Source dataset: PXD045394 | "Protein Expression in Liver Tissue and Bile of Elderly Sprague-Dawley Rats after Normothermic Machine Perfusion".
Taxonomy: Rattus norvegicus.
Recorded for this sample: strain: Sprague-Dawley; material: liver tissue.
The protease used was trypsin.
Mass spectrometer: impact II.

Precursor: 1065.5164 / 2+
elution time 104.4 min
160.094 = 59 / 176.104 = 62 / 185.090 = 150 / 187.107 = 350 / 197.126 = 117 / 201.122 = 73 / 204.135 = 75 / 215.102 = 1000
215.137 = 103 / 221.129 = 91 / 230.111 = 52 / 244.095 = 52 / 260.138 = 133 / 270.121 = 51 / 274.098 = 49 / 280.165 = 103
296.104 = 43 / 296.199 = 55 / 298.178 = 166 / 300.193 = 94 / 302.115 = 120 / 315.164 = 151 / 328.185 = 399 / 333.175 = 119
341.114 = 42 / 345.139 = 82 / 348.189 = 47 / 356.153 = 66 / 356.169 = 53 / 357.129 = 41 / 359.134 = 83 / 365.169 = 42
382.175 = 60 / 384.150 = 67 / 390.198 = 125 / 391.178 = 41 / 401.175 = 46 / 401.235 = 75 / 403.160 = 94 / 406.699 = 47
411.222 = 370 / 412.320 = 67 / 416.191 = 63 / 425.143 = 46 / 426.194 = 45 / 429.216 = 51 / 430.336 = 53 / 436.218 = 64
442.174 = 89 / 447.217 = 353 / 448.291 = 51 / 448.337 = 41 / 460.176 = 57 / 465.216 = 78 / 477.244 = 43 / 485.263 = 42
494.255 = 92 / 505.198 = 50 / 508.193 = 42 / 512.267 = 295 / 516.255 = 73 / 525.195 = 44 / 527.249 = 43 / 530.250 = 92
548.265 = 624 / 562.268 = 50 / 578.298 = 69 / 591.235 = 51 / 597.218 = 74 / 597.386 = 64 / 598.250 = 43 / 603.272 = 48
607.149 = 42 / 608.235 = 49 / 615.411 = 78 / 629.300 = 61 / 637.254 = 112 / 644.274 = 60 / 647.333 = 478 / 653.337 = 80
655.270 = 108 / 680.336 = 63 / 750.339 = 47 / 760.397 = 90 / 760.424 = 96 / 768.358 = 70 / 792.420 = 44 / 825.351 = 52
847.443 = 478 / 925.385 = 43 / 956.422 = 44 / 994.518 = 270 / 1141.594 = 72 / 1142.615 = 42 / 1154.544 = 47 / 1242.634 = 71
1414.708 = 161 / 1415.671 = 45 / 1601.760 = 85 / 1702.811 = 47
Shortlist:
1. DVLTTWGDTFFSIVTGGEGK (99%)
Molecular formula: C97H144N22O32 | Theoretical neutral mass: 2129.0317 Da | Matched intensity: 55% | Bond coverage: 13 of 19 | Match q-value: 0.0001 | Measured neutral mass: 2129.018 Da
Labelled peaks:
187.107  a2
201.122  SI internal
204.135  y2
215.102  b2
215.137  LT internal
300.193  a3
315.164  y3-H2O
328.185  b3
333.175  y3
345.139  TGGE internal
348.189  FSI internal
359.134  WGD internal
382.175  FFS internal
390.198  y4
411.222  b4-H2O
447.217  y5
512.267  b5-H2O
530.250  y6-H2O
548.265  y6
647.333  y7
760.424  y8
847.443  y9
994.518  y10
1141.594  y11
1242.634  y12